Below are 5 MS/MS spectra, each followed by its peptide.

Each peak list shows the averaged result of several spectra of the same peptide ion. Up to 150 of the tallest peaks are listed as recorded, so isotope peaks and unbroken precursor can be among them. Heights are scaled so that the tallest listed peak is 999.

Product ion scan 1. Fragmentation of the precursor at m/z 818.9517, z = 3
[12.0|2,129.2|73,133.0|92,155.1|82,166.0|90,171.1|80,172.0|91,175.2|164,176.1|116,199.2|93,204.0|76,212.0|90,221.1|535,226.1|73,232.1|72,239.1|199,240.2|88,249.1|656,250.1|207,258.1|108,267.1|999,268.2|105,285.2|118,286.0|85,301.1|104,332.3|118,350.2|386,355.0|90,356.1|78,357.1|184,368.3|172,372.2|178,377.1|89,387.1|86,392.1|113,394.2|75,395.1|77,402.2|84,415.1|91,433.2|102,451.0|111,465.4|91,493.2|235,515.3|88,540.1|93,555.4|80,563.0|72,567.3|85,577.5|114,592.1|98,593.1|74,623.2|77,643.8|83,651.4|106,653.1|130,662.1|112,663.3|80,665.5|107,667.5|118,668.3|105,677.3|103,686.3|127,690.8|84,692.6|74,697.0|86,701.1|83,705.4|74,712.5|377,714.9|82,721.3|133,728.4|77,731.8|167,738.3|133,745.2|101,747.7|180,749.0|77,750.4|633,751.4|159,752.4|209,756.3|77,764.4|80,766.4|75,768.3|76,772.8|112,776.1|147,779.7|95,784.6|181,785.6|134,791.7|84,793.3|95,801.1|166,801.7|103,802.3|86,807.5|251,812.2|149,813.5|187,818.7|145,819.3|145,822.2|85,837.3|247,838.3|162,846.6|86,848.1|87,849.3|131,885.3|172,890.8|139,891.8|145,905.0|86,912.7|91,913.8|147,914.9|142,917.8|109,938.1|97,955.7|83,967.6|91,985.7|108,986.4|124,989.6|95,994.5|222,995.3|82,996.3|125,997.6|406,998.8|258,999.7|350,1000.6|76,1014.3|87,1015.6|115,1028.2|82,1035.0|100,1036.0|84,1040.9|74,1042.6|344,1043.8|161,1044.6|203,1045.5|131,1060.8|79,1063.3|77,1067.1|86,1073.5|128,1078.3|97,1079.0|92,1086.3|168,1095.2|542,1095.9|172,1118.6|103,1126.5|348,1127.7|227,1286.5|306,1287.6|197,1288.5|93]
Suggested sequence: EHTTC[Carbamidomethyl]GC[Carbamidomethyl]GEHC[Carbamidomethyl]EC[Carbamidomethyl]SPC[Carbamidomethyl]TC[Carbamidomethyl]GR (secure, 99%)
Residues the ladder does not order: E1-H2, T4-C5, C7-E9, P15-C16, T17-C18
Peak annotations: 175.2: y1 | 232.1: y2 | 249.1: b2-H2O | 267.1: b2 | 350.2: b3-H2O | 368.3: b3 | 493.2: y4 | 643.8: y10++ | 665.5: b11++ | 686.3: b6 | 712.5: y11++ | 750.4: y6 | 751.4: y6 isotope | 837.3: y7 | 838.3: y7 isotope | 885.3: y14++ or b8-H2O | 913.8: y15++ | 997.6: y8 | 1044.6: y17++ | 1095.2: y18++ | 1126.5: y9 | 1286.5: y10 | 1287.6: y10 isotope

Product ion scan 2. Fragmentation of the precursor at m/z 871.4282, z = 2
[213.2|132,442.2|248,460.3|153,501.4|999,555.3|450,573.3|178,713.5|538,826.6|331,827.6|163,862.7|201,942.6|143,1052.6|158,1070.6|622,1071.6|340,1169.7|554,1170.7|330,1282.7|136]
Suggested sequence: EESNLVEDLPDPEKK (probable, 90%)
Residues the ladder does not order: E1-N4, E7-D8, P10-D11, P12-K15
Peak annotations: 442.2: b4-H2O | 460.3: b4 | 501.4: y4 | 555.3: b5-H2O | 573.3: b5 | 713.5: y6 | 826.6: y7 | 827.6: y7 isotope | 862.7: precursor-H2O++ | 1052.6: y9-H2O | 1070.6: y9 | 1071.6: y9 isotope | 1169.7: y10 | 1170.7: y10 isotope | 1282.7: y11

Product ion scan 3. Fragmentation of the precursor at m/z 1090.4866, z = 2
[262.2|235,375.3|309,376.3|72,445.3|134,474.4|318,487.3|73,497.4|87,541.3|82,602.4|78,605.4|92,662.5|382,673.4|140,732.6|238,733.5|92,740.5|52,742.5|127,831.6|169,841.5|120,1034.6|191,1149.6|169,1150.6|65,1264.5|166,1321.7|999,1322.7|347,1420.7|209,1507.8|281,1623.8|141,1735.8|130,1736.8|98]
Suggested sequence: ATGSQLDSVGDDDQEGMVLDK (secure, 99%)
Residues the ladder does not order: A1-Q5, L6-D7, D13-E15, D20-K21
Peak annotations: 262.2: y2 | 375.3: y3 | 376.3: y3 isotope | 445.3: b5 | 474.4: y4 | 541.3: b6-NH3 | 605.4: y5 | 662.5: y6 | 673.4: b7 | 732.6: a8 | 742.5: b8-H2O | 831.6: a9 | 841.5: b9-H2O | 1034.6: y9 | 1149.6: y10 | 1150.6: y10 isotope | 1264.5: y11 | 1321.7: y12 | 1322.7: y12 isotope | 1420.7: y13 | 1507.8: y14 | 1735.8: y16 | 1736.8: y16 isotope

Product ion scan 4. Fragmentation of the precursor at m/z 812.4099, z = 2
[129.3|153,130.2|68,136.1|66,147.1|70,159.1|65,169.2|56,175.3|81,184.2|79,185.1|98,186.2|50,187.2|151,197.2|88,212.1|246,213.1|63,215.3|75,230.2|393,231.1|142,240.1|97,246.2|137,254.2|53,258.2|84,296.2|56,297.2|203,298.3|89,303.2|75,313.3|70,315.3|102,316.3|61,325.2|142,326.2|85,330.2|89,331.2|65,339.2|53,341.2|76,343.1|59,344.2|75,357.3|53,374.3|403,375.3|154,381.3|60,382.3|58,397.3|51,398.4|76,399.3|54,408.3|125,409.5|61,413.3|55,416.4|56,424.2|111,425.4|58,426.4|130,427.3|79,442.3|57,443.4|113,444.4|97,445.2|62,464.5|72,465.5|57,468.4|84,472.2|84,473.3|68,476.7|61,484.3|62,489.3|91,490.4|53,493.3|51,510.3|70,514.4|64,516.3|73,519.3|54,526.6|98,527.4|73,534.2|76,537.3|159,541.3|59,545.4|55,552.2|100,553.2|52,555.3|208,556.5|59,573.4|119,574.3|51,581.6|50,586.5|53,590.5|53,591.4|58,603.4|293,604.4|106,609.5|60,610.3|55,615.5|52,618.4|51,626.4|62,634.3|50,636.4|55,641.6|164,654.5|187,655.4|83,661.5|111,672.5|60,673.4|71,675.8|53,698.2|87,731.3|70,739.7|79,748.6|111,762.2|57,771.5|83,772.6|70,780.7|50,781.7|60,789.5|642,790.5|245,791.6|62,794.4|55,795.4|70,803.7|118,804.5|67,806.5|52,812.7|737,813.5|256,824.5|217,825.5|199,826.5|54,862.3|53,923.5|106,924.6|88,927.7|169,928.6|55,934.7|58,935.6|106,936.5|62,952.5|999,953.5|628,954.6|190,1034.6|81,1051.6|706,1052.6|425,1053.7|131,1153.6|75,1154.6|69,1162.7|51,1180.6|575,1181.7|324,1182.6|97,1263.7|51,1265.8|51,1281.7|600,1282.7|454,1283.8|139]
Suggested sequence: AGTLTEVYWNDARK (secure, 99%)
Residues the ladder does not order: A1-G2
Peak annotations: 136.1: imm(Y) | 147.1: y1 | 159.1: imm(W) | 212.1: b3-H2O | 230.2: b3 | 303.2: y2 | 315.3: a4 | 325.2: b4-H2O | 357.3: y3-NH3 | 374.3: y3 | 426.4: b5-H2O | 489.3: y4 | 526.6: y8++ | 545.4: a6 | 555.3: b6-H2O | 556.5: b6-H2O isotope | 573.4: b6 | 574.3: b6 isotope | 603.4: y5 | 604.4: y5 isotope | 641.6: y10++ | 654.5: b7-H2O | 655.4: b7-H2O isotope | 672.5: b7 | 698.2: y11++ | 748.6: y12++ | 789.5: y6 | 790.5: y6 isotope | 803.7: precursor-H2O++ | 952.5: y7 | 953.5: y7 isotope | 1034.6: y8-NH3 | 1051.6: y8 | 1052.6: y8 isotope | 1162.7: y9-H2O | 1180.6: y9 | 1181.7: y9 isotope | 1263.7: y10-H2O | 1281.7: y10 | 1282.7: y10 isotope

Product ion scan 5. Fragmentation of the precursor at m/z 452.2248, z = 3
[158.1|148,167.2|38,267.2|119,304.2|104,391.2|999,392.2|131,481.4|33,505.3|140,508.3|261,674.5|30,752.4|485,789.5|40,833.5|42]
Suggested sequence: AGHEIEDVLSER (probable, 90%)
Residues the ladder does not order: A1-I5, E6-D7, V8-L9, E11-R12
Peak annotations: 158.1: y1-NH3 | 304.2: y2 | 391.2: y3 | 392.2: y3 isotope | 508.3: b5 | 752.4: b7 | 833.5: b8-H2O

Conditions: The sample is from Zea mays. Fragmentation was carried out by HCD. MS2 resolution: low (0.5 m/z tolerance).